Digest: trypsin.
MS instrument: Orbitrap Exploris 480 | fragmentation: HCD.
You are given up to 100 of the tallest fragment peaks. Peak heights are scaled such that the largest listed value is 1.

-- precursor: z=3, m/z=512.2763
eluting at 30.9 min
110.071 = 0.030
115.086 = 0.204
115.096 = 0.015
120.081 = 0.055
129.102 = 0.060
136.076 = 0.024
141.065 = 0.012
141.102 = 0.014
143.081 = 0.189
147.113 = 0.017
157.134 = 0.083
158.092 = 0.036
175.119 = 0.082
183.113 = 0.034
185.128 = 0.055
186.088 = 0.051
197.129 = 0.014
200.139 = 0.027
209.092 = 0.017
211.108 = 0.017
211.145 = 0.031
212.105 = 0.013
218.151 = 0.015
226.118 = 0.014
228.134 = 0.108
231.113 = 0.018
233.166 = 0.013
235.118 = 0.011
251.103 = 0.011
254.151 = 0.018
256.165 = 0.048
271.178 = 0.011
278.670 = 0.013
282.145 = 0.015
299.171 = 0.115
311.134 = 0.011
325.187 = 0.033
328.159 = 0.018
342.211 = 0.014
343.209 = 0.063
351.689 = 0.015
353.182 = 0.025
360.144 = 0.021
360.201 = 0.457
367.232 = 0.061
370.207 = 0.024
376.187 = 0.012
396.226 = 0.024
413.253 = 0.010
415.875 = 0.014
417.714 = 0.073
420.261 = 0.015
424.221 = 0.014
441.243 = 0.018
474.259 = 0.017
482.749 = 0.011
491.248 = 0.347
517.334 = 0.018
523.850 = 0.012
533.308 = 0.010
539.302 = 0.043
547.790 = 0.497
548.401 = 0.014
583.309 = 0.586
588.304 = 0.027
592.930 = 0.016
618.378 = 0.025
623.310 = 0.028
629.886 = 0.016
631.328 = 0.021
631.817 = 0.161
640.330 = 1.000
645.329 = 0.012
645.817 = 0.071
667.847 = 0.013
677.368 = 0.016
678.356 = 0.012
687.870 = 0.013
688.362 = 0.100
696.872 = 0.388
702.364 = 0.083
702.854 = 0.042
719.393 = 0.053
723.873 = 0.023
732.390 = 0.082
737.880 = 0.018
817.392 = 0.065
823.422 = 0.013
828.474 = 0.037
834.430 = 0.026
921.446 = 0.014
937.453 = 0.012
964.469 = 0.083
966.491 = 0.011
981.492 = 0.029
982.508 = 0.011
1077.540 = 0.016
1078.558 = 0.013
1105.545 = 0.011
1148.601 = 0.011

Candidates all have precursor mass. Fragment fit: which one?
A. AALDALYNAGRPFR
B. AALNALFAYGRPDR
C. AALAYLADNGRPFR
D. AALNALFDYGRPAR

(D)
Compare the matched b and y ions: 6 for A, 15 for B, 6 for C and 18 for D.

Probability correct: 0.99
Assigned peaks: y11^2 at 640.330, y10^2 at 583.309, y9^2 at 547.790, y6^2 at 360.201, y12^2 at 696.872, y8^2 at 491.248, a2 at 115.086, b2 at 143.081, y11-17^2 at 631.817, internal ALN at 299.171, internal LN at 228.134, y12-17^2 at 688.362, y8-17 at 964.469, internal AL-28 at 157.134, y6-17 at 702.364, y1 at 175.119, y13^2 at 732.390, y7^2 at 417.714, y7-17 at 817.392, y3 at 343.209, internal AL at 185.128, Imm-F at 120.081, y6 at 719.393, internal NA at 186.088, b3 at 256.165, y5-17 at 539.302, y1-17 at 158.092, y8 at 981.492, internal LN-28 at 200.139, b4-17 at 353.182, Imm-Y at 136.076, b4 at 370.207, y13-17^2 at 723.873, y11-18^2 at 631.328, b5 at 441.243, y9-17 at 1077.540, y6-17^2 at 351.689, b5-17 at 424.221, a4 at 342.211, y5^2 at 278.670, y12-18^2 at 687.870, internal LFD at 376.187, b12^2 at 645.329, a5 at 413.253